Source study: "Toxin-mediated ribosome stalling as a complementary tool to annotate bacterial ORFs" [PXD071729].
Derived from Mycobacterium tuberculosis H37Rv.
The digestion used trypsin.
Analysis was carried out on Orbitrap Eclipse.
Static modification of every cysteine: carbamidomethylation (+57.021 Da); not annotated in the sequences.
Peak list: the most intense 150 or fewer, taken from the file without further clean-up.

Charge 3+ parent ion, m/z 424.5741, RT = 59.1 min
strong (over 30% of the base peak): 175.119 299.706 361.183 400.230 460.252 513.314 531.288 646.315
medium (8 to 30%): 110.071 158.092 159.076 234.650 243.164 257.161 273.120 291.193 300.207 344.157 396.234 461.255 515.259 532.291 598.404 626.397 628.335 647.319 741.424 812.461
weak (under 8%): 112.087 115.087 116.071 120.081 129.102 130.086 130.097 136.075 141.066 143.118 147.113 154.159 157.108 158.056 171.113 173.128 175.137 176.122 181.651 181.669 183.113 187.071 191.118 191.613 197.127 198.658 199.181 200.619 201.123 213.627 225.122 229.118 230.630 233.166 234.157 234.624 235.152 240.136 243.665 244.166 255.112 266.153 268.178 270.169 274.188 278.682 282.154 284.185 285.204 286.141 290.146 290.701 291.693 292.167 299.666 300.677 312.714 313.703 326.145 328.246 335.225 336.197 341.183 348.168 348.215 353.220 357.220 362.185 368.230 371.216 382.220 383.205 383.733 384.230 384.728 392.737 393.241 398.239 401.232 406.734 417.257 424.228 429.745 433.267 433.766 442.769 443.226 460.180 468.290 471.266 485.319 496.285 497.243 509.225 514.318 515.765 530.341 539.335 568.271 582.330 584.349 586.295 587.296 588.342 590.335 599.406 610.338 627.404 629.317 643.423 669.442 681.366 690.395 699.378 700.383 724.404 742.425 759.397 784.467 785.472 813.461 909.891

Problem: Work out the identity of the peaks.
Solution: 175.119: y1, 290.146: y2, 361.183: y3, 460.252: y4, 230.630: y4++, 531.288: y5, 646.315: y6, 759.397: y7, 285.204: b2, 400.230: b3, 200.619: b3++, 513.314: b4, 257.161: b4++, 626.397: b5, 313.703: b5++, 741.424: b6, 371.216: b6++, 812.461: b7, 406.734: b7++, 157.108: y1-H2O, 158.092: y1-NH3, 273.120: y2-NH3, 344.157: y3-NH3, 443.226: y4-NH3, 268.178: b2-NH3, 382.220: b3-H2O, 383.205: b3-NH3, 191.613: b3-H2O++, 496.285: b4-NH3, 724.404: b6-NH3, 485.319: a4, 598.404: a5, 784.467: a7, 143.118: AV-CO internal, 159.076: DA-CO internal, 171.113: AV internal, 187.071: DA internal, 201.123: DL-CO internal, 229.118: DL internal, 286.141: DAV internal, 112.087: Imm-R-NH3, 176.122: y1 M+1, 362.185: y3 M+1, 401.232: b3 M+1, 461.255: y4 M+1, 514.318: b4 M+1, 532.291: y5 M+1, 599.406: a5 M+1, 627.404: b5 M+1, 647.319: y6 M+1, 742.425: b6 M+1, 785.472: a7 M+1, 813.461: b7 M+1

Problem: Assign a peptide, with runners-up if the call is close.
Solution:
1. RKDLLDAVADR, confident, 99%